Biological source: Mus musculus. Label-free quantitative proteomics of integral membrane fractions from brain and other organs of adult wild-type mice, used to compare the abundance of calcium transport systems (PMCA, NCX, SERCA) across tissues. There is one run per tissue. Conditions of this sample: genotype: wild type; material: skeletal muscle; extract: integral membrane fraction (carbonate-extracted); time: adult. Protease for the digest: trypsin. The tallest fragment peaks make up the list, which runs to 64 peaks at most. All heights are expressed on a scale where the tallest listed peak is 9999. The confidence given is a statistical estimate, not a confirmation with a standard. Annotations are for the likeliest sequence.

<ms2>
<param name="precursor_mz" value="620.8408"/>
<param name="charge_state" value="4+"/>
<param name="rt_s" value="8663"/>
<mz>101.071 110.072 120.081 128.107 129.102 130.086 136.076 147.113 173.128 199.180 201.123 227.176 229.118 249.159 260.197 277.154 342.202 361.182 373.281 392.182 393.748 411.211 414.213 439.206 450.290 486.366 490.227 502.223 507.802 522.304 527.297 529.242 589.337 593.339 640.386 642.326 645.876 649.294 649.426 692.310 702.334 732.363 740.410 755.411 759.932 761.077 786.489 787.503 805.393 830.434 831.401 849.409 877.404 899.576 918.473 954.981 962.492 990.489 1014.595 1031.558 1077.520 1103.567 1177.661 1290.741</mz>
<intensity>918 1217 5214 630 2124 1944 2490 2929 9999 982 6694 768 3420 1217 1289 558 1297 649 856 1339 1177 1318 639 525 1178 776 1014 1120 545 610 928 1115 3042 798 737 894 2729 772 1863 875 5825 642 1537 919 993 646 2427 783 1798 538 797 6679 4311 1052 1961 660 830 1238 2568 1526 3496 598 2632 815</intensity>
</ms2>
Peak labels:
147.11 y1
260.20 y2
373.28 y3
486.37 y4
649.43 y5
786.49 y6
393.75 y6++
899.58 y7
450.29 y7++
1014.60 y8
507.80 y8++
1177.66 y9
589.34 y9++
1290.74 y10
645.88 y10++
759.93 y12++
201.12 b2
702.33 b6
849.41 b7
962.49 b8
1077.52 b9
129.10 y1-H2O
130.09 y1-NH3
831.40 b7-H2O
173.13 a2
199.18 internal IL-CO
227.18 internal IL
229.12 internal LD
249.16 internal LY-CO
277.15 internal LY
342.20 internal LDI
392.18 internal LYD
414.21 internal IHY
502.22 internal TRED
527.30 internal IHYI
529.24 internal YDIH
110.07 imm H
120.08 imm F
136.08 imm Y
Proposed peptide: TVTREDFLDILYDIHYILIK
Certainty: high, 99%
Other candidates: none found
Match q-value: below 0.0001
Protein: Laminin subunit alpha-2 (Lama2, Q60675)
Position in protein: 1319-1338
Species: Mus musculus
Stretches of unproven order: T1-V2, T3-D6